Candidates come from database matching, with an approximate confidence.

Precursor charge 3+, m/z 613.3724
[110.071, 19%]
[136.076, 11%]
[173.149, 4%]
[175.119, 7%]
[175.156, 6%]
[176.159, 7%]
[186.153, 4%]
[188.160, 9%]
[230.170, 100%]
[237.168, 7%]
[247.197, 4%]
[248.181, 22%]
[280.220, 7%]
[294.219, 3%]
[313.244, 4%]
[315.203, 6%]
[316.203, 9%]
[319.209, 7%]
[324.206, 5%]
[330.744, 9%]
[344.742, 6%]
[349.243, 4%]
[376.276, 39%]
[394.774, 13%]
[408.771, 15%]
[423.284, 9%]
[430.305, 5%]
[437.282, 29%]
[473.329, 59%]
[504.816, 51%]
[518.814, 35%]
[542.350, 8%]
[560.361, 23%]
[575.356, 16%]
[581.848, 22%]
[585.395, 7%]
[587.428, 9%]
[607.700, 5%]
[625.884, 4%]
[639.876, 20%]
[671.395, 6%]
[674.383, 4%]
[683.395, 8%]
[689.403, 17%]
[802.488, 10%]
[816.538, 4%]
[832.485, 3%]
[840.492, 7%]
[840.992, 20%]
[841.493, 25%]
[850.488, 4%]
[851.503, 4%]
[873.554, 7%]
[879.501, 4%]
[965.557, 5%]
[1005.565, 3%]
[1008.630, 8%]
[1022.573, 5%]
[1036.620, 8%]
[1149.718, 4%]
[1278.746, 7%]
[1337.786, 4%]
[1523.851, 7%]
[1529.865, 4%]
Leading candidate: (+229.16)-K(+229.16)TQGYLESPK(+229.16) (high, 99%)
Precursor mass error: +1.9 ppm
Explained intensity: 59%
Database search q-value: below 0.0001
Protein's organism: Homo sapiens
Neutral mass: 1837.095 Da
Fragment matches: 376.276 [y1], 473.329 [y2], 237.168 [y2^2+], 560.361 [y3], 689.403 [y4], 802.488 [y5], 965.557 [y6], 1022.573 [y7], 587.428 [b1], 294.219 [b1^2+], 344.742 [b2^2+], 816.538 [b3], 408.771 [b3^2+], 873.554 [b4], 437.282 [b4^2+], 1036.620 [b5], 518.814 [b5^2+], 575.356 [b6^2+], 1278.746 [b7], 639.876 [b7^2+], 683.395 [b8^2+], 542.350 [y3-18], 671.395 [y4-18], 674.383 [b8-18^2+], 1008.630 [a5], 607.700 [p-17^3+], 136.076 [immonium Y], 230.170 [intact tag]

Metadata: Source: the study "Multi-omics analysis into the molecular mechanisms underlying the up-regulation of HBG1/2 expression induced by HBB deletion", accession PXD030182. This sample is of Homo sapiens origin. Experimental condition: strain: HUDEP2; material: cells; mixed conditions: wild type and HBB knockout. Protease: trypsin. MS instrument: LTQ Orbitrap | fragmentation: HCD.